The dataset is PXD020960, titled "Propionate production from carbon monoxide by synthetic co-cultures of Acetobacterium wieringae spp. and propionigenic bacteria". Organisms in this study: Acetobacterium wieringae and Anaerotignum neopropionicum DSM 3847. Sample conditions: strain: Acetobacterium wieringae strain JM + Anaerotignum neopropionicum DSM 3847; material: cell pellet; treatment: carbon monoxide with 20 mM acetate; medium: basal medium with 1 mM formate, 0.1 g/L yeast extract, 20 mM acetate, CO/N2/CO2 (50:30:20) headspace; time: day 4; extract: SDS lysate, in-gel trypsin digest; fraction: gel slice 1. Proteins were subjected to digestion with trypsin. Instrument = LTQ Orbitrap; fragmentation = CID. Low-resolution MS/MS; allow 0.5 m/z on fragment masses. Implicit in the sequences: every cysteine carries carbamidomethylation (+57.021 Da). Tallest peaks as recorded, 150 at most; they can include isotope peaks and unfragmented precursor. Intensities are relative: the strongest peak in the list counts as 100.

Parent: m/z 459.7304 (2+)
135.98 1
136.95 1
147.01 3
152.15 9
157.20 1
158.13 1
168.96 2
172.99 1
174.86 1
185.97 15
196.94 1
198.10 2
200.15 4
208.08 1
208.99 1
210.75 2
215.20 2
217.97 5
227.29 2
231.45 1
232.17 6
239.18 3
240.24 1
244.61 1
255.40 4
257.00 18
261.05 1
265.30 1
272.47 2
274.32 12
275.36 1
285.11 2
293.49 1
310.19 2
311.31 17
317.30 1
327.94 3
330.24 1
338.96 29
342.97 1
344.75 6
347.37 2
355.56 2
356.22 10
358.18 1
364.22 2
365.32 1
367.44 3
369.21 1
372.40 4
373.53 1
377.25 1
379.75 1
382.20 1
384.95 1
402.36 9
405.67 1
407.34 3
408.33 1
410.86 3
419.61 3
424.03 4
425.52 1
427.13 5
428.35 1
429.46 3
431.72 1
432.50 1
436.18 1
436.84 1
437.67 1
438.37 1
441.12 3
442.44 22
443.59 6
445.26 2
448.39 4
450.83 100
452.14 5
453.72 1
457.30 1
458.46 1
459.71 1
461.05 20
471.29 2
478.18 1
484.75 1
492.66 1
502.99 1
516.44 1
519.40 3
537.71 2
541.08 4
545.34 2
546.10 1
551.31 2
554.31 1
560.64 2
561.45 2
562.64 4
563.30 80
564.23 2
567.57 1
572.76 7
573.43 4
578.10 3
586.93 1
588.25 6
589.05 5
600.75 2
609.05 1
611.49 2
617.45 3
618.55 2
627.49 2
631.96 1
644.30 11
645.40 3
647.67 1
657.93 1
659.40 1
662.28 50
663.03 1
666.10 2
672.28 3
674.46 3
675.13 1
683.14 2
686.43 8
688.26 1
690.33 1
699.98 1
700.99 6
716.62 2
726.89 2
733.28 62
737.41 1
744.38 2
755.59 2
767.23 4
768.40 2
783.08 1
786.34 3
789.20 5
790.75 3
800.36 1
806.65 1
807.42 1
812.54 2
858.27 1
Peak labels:
m/z 147.01: y1
m/z 168.96: b2-NH3
m/z 185.97: b2
m/z 200.15: y2-H2O
m/z 217.97: y2
m/z 239.18: b3-H2O
m/z 257.00: b3
m/z 338.96: b4-NH3
m/z 356.22: b4
m/z 450.83: parent-H2O++
m/z 563.30: y5
m/z 564.23: y5 13C
m/z 644.30: y6-H2O
m/z 645.40: y6-H2O 13C
m/z 662.28: y6
m/z 683.14: b7-H2O
m/z 733.28: y7
Best candidate: ANAVDTEAK, probability 0.99
Mods: none; Monoisotopic mass: 917.4454 Da; Explained intensity: 53%; Cleavages seen: 5 of 8; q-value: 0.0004; From protein: Pyruvate:ferredoxin oxidoreductase (nifJ_3, A0A136WEC6); Location: 622-630